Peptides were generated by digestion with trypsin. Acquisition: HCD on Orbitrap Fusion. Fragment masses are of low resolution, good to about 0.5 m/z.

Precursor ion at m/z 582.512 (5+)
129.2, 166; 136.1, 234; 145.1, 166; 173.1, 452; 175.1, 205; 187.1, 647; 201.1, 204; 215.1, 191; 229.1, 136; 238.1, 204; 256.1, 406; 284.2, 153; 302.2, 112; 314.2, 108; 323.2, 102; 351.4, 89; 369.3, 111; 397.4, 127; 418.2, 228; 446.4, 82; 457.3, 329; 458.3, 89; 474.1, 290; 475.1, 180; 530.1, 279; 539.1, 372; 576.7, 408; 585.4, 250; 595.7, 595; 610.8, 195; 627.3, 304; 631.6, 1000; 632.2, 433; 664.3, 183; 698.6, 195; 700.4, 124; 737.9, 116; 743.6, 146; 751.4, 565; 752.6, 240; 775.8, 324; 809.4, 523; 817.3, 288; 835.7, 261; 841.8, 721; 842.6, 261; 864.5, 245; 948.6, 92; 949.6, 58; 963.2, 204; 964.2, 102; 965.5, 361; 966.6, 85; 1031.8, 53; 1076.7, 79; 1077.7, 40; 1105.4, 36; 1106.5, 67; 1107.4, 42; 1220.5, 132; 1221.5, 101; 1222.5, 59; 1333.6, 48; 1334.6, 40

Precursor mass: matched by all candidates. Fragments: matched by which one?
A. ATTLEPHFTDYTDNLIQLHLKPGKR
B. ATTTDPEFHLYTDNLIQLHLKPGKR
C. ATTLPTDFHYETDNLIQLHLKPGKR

C - ATTLPTDFHYETDNLIQLHLKPGKR.

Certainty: 99%
What each peak is:
Y immonium: 136.1
a2: 145.1
b2: 173.1
y1: 175.1
y4++: 229.1
b3-H2O: 256.1
b4-H2O: 369.3
y7++: 418.2
y4: 457.3
y4 isotope: 458.3
y9++ or y14-H2O+++: 539.1
y5 or b6: 585.4
y10++: 595.7
y6: 698.6
b7: 700.4
b13-H2O++ or b19+++: 737.9
y19+++ or b20+++: 775.8
y20+++: 809.4
y14++: 817.3
y21+++: 841.8
y8: 948.6
y8 isotope: 949.6
y16++: 963.2
y17++: 1031.8
y9: 1076.7
y9 isotope: 1077.7
y18++: 1105.4
b19++: 1106.5